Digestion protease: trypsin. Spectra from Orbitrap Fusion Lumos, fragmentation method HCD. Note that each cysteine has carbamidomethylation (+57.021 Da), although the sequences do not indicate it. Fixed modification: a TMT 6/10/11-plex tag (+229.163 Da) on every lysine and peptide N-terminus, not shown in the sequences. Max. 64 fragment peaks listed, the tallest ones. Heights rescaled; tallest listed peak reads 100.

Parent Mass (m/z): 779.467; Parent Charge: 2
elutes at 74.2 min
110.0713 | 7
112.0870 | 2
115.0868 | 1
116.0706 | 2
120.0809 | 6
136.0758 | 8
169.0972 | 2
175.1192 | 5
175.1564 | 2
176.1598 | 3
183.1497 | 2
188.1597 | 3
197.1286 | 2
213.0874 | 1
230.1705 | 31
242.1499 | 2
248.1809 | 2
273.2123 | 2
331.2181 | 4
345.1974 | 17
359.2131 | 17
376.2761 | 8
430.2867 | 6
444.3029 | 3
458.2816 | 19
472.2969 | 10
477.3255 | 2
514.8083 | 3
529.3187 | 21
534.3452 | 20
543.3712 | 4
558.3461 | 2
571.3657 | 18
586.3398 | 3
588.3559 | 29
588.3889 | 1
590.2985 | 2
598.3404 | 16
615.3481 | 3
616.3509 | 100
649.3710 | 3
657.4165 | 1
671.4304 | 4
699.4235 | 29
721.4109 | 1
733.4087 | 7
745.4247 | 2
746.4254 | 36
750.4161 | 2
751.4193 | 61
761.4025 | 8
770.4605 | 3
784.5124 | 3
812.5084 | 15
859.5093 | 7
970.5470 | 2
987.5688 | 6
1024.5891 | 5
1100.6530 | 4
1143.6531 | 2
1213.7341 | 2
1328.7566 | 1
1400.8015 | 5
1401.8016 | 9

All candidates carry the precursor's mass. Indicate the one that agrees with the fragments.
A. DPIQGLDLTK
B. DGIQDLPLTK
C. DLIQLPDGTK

Answer: C

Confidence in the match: confident
Interpreted peaks:
| m/z | ion |
|---|---|
| 376.2761 | y1 |
| 477.3255 | y2 |
| 534.3452 | y3 |
| 649.3710 | y4 |
| 746.4254 | y5 |
| 859.5093 | y6 |
| 987.5688 | y7 |
| 1100.6530 | y8 |
| 1213.7341 | y9 |
| 345.1974 | b1 |
| 458.2816 | b2 |
| 571.3657 | b3 |
| 699.4235 | b4 |
| 812.5084 | b5 |
| 1024.5891 | b7 |
| 970.5470 | y7-NH3 |
| 430.2867 | a2 |
| 543.3712 | a3 |
| 671.4304 | a4 |
| 784.5124 | a5 |
| 770.4605 | precursor-H2O²⁺ |
| 230.1705 | intact tag |